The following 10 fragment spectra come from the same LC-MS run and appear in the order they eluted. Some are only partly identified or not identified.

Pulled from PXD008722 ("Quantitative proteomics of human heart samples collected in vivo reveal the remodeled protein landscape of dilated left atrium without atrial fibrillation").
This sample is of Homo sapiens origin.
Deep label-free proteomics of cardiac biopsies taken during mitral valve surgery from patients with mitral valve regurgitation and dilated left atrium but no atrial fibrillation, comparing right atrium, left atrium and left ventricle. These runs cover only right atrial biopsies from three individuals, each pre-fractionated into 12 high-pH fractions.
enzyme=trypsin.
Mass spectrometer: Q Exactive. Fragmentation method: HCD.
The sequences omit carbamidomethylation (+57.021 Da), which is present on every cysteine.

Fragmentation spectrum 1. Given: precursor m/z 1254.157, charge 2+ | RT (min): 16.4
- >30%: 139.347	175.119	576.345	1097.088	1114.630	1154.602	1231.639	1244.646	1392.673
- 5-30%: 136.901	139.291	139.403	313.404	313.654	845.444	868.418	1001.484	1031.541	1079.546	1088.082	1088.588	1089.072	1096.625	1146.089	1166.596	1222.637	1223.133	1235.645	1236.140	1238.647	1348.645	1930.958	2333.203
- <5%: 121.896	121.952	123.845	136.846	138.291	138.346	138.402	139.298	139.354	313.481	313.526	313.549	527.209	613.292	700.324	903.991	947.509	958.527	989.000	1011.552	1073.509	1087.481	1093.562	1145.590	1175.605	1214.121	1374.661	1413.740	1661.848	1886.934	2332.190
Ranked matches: {"TPDGNKSPAPKPSDLRPGDVSSKR picked at isotope +1": "90%"}
Matched intensity: 60%
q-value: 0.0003
Residues the ladder does not order: T1-P2, G4-N5, P8-A9, P10-K11, P12-D14, L15-R16, P17-D19, V20-K23
Fragment ions: y1 +R = 175.119; y5 = 576.345; y8 +PGD = 845.444; y10 +LR = 1114.630; y13 +PSD = 1413.740; y17²⁺ = 903.991; y18²⁺ +S = 947.509; y19²⁺ +K = 1011.552; y21²⁺ +GN = 1097.088; y22²⁺ +D = 1154.602; b6 = 613.292; b7 +S = 700.324; b9 +PA = 868.418; b11 +PK = 1093.562; b14 +PSD = 1392.673; b16 +LR = 1661.848; b19 +PGD = 1930.958; b23 = 2332.190; b23²⁺ = 1166.596; y10-H2O = 1096.625; y21-H2O²⁺ = 1088.082; y22-H2O²⁺ = 1145.590; y22-NH3²⁺ = 1146.089; b14-H2O = 1374.661; prec-H2O²⁺ = 1244.646; y21-H2O²⁺+i = 1088.588; b23+i = 2333.203

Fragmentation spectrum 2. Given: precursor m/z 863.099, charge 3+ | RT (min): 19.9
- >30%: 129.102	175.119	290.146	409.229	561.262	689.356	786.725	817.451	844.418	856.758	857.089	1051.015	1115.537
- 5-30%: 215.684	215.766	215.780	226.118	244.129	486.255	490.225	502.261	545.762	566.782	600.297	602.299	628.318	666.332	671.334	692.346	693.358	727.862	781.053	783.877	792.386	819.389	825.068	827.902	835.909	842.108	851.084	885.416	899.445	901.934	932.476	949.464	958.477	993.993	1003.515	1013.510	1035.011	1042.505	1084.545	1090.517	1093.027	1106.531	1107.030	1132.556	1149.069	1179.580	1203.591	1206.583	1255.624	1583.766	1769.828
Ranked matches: unidentified

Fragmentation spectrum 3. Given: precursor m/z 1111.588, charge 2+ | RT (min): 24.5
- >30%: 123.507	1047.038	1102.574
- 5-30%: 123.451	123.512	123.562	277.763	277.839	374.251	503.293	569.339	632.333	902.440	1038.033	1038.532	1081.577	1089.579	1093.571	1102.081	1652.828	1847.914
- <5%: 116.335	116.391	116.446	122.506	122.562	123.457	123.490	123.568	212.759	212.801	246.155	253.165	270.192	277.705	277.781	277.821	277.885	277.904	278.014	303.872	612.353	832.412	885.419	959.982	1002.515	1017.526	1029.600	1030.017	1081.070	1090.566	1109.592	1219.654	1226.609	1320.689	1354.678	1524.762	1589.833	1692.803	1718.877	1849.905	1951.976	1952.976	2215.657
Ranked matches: {"LRGIEQAVQSHAVAEEEARK picked at isotope +1": "99%"}
Matched intensity: 38%
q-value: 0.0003
Residues the ladder does not order: L1-R2, G3-E5, A7-V8, S10-H11, A12-V13, A14-E15
Fragment ions: y3 +ARK = 374.251; y4 +E = 503.293; y5 +E = 632.333; y7 +AE = 832.412; y9 +AV = 1002.515; y11 +SH = 1226.609; y12 +Q = 1354.678; y14 +AV = 1524.762; y15 +Q = 1652.828; y18 +GIE = 1951.976; b2 +LR = 270.192; b5 +GIE = 569.339; b11 = 1219.654; b15 = 1589.833; b16 +E = 1718.877; b17 +E = 1847.914; b18²⁺ +A = 959.982; b19²⁺ +R = 1038.033; b2-NH3 = 253.165; prec-H2O²⁺ = 1102.081; prec-NH3²⁺ = 1102.574; b19²⁺+i = 1038.532; y18+i = 1952.976

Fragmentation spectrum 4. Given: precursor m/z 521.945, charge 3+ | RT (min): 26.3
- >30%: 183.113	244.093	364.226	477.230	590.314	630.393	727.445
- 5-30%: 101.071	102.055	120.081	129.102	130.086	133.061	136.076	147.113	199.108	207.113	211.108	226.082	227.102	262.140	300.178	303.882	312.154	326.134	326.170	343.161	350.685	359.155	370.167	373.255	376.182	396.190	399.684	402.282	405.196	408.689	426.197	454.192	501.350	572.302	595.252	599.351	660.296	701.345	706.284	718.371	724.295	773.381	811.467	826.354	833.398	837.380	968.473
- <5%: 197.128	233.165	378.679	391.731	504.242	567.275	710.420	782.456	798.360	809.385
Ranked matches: {"KM[Oxidation]W[Trp->Kynurenin]EELPEVVRK": "85%", "none of these": "15%"}
Matched intensity: 37%
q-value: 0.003
Residues the ladder does not order: M2-E4, V10-R11
Fragment ions: y1 +K = 147.113; y3 +VR = 402.282; y4 +V = 501.350; y5 +E = 630.393; y6 +P = 727.445; y6²⁺ = 364.226; y11²⁺ = 718.371; b4 = 595.252; b5 +E = 724.295; b6 +L = 837.380; y1-H2O = 129.102; y1-NH3 = 130.086; y6-NH3 = 710.420; b5-CH4SO = 660.296; b5-H2O = 706.284; b6-CH4SO = 773.381; a6 = 809.385; int PEV = 326.170; Imm-E = 102.055

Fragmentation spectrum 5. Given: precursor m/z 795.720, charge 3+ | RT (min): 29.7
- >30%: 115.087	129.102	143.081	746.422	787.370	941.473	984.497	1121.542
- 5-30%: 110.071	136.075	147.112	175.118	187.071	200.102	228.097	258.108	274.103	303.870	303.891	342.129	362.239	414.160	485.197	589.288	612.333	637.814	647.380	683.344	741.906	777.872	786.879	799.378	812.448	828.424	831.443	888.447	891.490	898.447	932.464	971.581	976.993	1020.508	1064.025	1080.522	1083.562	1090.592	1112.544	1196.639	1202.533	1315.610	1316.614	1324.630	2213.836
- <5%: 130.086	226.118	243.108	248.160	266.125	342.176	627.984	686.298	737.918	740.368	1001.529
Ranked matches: {"AADSSAPEDSEKLVGDTVSYSKK picked at isotope +1": "99%"}
Matched intensity: 53%
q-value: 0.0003
Residues the ladder does not order: P7-E8, D9-K12, G15-D16, T17-V18, S19-Y20, S21-K22
Fragment ions: y1 +K = 147.112; y3 +SK = 362.239; y5 +SY = 612.333; y7 +TV = 812.448; y9 +GD = 984.497; y10 +V = 1083.562; y11 +L = 1196.639; y15²⁺ = 828.424; y17²⁺ +PE = 941.473; y18²⁺ +A = 976.993; y19²⁺ +S = 1020.508; y20²⁺ +S = 1064.025; y21²⁺ +D = 1121.542; b2 +AA = 143.081; b3 +D = 258.108; y1-H2O = 129.102; y1-NH3 = 130.086; y17-H2O²⁺ = 932.464; b5-H2O = 414.160; b6-H2O = 485.197; a2 = 115.087; int AD = 187.071; int ADS = 274.103; int PED = 342.129; int PEDSEK = 686.298; Imm-Y = 136.075

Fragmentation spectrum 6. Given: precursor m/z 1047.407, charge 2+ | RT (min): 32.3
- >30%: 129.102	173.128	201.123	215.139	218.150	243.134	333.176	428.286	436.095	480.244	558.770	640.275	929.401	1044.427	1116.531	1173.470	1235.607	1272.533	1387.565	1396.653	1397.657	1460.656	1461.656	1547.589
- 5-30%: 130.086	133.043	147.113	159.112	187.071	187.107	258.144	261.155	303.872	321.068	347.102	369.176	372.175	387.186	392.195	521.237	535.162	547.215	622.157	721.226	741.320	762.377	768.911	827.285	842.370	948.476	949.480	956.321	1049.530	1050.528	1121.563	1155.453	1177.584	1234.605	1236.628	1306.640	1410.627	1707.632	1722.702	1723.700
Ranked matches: {"SLGECCDVEDSTTCFN[Deamidated]AK": "99%"}
Matched intensity: 55%
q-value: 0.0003
Residues the ladder does not order: S1-L2
Fragment ions: y1 +K = 147.113; y2 +A = 218.150; y3 +N[Deamidated] = 333.176; y4 +F = 480.244; y5 +C = 640.275; y6 +T = 741.320; y7 +T = 842.370; y8 +S = 929.401; y9 +D = 1044.427; y10 +E = 1173.470; y11 +V = 1272.533; y12 +D = 1387.565; y13 +C = 1547.589; y14 +C = 1707.632; b2 +SL = 201.123; b3 +G = 258.144; b4 +E = 387.186; b5 +C = 547.215; y1-H2O = 129.102; y1-NH3 = 130.086; y10-H2O = 1155.453; b4-H2O = 369.176; a2 = 173.128; int GE = 187.071; int CC = 321.068; int GEC = 347.102; int CCD = 436.095; int CCDV = 535.162; Imm-C(cam) = 133.043

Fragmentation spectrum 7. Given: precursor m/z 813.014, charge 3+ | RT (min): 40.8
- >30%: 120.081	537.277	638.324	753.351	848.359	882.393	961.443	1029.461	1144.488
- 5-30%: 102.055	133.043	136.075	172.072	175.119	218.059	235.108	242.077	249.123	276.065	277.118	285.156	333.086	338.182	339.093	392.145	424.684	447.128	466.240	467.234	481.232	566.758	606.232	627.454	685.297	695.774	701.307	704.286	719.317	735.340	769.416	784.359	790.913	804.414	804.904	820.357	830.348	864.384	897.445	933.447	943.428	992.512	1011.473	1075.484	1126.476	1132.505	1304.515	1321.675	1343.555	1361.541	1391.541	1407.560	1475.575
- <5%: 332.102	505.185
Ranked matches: {"YGM[Oxidation]HTLEINGCDFEDTAQYR picked at isotope +1": "95%"}
Matched intensity: 88%
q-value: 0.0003
Residues the ladder does not order: Y1-H4
Fragment ions: y1 +R = 175.119; y2 +Y = 338.182; y3 +Q = 466.240; y4 +A = 537.277; y5 +T = 638.324; y6 +D = 753.351; y7 +E = 882.393; y8 +F = 1029.461; y9 +D = 1144.488; y10 +C = 1304.515; y11 +G = 1361.541; y12 +N = 1475.575; b4 = 505.185; b5 +T = 606.232; b6 +L = 719.317; b7 +E = 848.359; b7²⁺ = 424.684; b8 +I = 961.443; b9 +N = 1075.484; b10 +G = 1132.505; b10²⁺ = 566.758; b12 +CD = 1407.560; b12²⁺ = 704.286; y6-H2O = 735.340; y7-H2O = 864.384; y9-H2O = 1126.476; b6-H2O = 701.307; b7-CH4SO = 784.359; b7-H2O = 830.348; b8-CH4SO = 897.445; b8-H2O = 943.428; b12-NH3²⁺ = 695.774; a8 = 933.447; int NG = 172.072; int GC = 218.059; int FE-CO = 249.123; int CD = 276.065; int FE = 277.118; int ING = 285.156; int NGC = 332.102; int GCD = 333.086; int DFE = 392.145; int NGCD = 447.128; Imm-E = 102.055; Imm-F = 120.081; Imm-C(cam) = 133.043; Imm-Y = 136.075

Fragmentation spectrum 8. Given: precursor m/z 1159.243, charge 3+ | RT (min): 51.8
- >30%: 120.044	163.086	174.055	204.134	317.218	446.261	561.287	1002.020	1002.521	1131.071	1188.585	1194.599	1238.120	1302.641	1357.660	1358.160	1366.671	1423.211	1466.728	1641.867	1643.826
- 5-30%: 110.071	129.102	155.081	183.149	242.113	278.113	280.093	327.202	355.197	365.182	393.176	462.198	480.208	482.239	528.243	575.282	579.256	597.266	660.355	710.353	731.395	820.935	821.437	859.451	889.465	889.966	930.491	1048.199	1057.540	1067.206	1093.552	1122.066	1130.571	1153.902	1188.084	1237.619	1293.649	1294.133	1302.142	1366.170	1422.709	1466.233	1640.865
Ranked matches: {"W[Trp->Kynurenin]SGPLSLQEVDEQPQHPLHVTYAGAAVDELGK": "90%"}
Matched intensity: 64%
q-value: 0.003
Residues the ladder does not order: W1-S2, G3-L5, E12-Q13, P14-Q15, P17-V20, G24-A25, G31-K32
Fragment ions: y2 +GK = 204.134; y3 +L = 317.218; y4 +E = 446.261; y5 +D = 561.287; y6 +V = 660.355; y7 +A = 731.395; y9 +GA = 859.451; y10 +A = 930.491; y11 +Y = 1093.552; y12 +T = 1194.599; y16 = 1640.865; y16²⁺ = 820.935; y17²⁺ +H = 889.465; y19²⁺ +PQ = 1002.020; y21²⁺ +EQ = 1130.571; y22²⁺ +D = 1188.084; y23²⁺ +V = 1237.619; y24²⁺ +E = 1302.142; y25²⁺ +Q = 1366.170; y26²⁺ +L = 1422.709; y27²⁺ +S = 1466.233; b2 +W[Trp->Kynurenin]S = 278.113; y1-H2O = 129.102; y20-NH3²⁺ = 1057.540; y21-NH3²⁺ = 1122.066; y25-NH3²⁺ = 1357.660; a1 = 163.086; int SGP = 242.113; int SGPL = 355.197; int TYAG = 393.176; Imm-H = 110.071; y16²⁺+i = 821.437; y17²⁺+i = 889.966; y19²⁺+i = 1002.521; y21²⁺+i = 1131.071; y22²⁺+i = 1188.585; y23²⁺+i = 1238.120; y24²⁺+i = 1302.641; y25-NH3²⁺+i = 1358.160; y16+i = 1641.867

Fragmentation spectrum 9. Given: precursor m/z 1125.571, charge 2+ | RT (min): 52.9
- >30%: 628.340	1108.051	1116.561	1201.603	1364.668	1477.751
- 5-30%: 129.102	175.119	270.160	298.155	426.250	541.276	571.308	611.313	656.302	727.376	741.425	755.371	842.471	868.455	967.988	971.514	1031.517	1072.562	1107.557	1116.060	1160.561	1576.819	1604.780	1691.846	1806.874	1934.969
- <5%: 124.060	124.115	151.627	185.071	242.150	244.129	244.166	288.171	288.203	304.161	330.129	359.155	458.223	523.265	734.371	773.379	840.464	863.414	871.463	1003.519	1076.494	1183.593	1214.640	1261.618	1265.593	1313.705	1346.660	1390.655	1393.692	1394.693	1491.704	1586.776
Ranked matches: {"W[Oxidation]LKDDVLYETETLPNLER": "75%", "none of these": "25%"}
Fragment ions: y1 +R = 175.119; y2 +E = 304.161; y5 +PNL = 628.340; y6 +L = 741.425; y7 +T = 842.471; y8 +E = 971.514; y9 +T = 1072.562; y10 +E = 1201.603; y11 +Y = 1364.668; y12 +L = 1477.751; y13 +V = 1576.819; y14 +D = 1691.846; y15 +D = 1806.874; y16 +K = 1934.969; y16²⁺ = 967.988; b6 = 773.379; y5-NH3 = 611.313; y10-H2O = 1183.593; y11-H2O = 1346.660; b2-H2O = 298.155; b3-H2O = 426.250; b4-H2O = 541.276; b5-H2O = 656.302; b7-H2O = 868.455; b8-H2O = 1031.517; b9-H2O = 1160.561; b10-H2O = 1261.618; b11-H2O = 1390.655; b12-H2O = 1491.704; b13-H2O = 1604.780; a2 = 288.171; prec-H2O²⁺ = 1116.561; int KD = 244.129; int DDV = 330.129; int KDD = 359.155; int KDDV = 458.223

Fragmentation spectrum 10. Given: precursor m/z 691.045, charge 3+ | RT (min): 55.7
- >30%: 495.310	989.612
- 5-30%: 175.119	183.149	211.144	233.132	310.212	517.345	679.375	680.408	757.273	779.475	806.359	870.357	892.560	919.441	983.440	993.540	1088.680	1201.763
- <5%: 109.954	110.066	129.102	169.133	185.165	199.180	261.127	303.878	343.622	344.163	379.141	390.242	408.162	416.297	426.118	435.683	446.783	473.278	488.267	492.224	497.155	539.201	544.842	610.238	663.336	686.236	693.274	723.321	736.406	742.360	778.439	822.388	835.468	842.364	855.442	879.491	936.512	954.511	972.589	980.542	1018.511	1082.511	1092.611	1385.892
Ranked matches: {"M[Dioxidation]LMMM[Oxidation]ALLVPLVYTIKR": "55%", "MLM[Dioxidation]MM[Oxidation]ALLVPLVYTIKR": "30%", "none of these": "15%"}
Localization is not certain.
Fragment ions, assuming the first: y1 +R = 175.119; y3 +IK = 416.297; y4 +T = 517.345; y5 +Y = 680.408; y6 +V = 779.475; y6²⁺ = 390.242; y7 +L = 892.560; y7²⁺ = 446.783; y8 +P = 989.612; y8²⁺ = 495.310; y9 +V = 1088.680; y9²⁺ = 544.842; y10 +L = 1201.763; y12 +AL = 1385.892; b3 +M[Dioxidation]LM = 408.162; b4 +M = 539.201; b5 +M[Oxidation] = 686.236; b6 +A = 757.273; b7 +L = 870.357; b8 +L = 983.440; b9 +V = 1082.511; y8-NH3 = 972.589; b6-CH4SO = 693.274; b7-CH4SO = 806.359; b8-CH4SO = 919.441; b9-CH4SO = 1018.511; a7 = 842.364; int PL-CO = 183.149; int PL = 211.144; int LVP = 310.212; int PLVY = 473.278